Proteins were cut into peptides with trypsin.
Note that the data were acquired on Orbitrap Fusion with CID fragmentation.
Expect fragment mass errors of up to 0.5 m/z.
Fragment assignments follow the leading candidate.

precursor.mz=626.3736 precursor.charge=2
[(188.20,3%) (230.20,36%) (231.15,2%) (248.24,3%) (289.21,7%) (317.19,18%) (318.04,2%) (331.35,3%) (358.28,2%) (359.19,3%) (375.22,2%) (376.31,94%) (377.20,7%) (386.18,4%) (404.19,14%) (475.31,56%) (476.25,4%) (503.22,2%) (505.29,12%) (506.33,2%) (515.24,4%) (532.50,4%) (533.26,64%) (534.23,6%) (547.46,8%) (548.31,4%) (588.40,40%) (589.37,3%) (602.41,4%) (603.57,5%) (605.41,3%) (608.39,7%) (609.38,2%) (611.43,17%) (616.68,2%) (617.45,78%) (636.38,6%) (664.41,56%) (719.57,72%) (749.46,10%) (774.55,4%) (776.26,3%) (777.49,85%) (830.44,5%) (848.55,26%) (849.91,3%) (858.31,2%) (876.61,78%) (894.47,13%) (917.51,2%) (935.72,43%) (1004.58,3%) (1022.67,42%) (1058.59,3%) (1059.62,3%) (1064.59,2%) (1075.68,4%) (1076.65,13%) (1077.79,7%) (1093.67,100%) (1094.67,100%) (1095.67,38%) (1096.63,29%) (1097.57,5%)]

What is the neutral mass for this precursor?
That works out to 1250.733 Da: (m/z − 1.00728) × 2.

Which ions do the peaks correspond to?
475.31	y2 +VK(tmt)
588.40	y3 +L
719.57	y4 +M
848.55	y5 +E
935.72	y6 +S
317.19	b1 +(tmt)-S
404.19	b2 +S
533.26	b3 +E
664.41	b4 +M
777.49	b5 +L
876.61	b6 +V
359.19	y1-NH3
830.44	y5-H2O
386.18	b2-H2O
515.24	b3-H2O
289.21	a1
505.29	a3
636.38	a4
749.46	a5
376.31	y1 or a2
617.45	p-H2O++
476.25	y2 M+1
534.23	b3 M+1
589.37	y3 M+1

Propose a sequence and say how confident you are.
(tmt)-SSEMLVK(tmt) - 0.99

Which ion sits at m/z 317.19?
m/z 317.19: b1, the first residue (S), charge 1+.

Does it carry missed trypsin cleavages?
Zero.

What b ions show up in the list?
b1, b2, b3, b4, b5 and b6.

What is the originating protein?
Kinesin light chain 2 (KLC2, Q9H0B6), residues 556 to 562.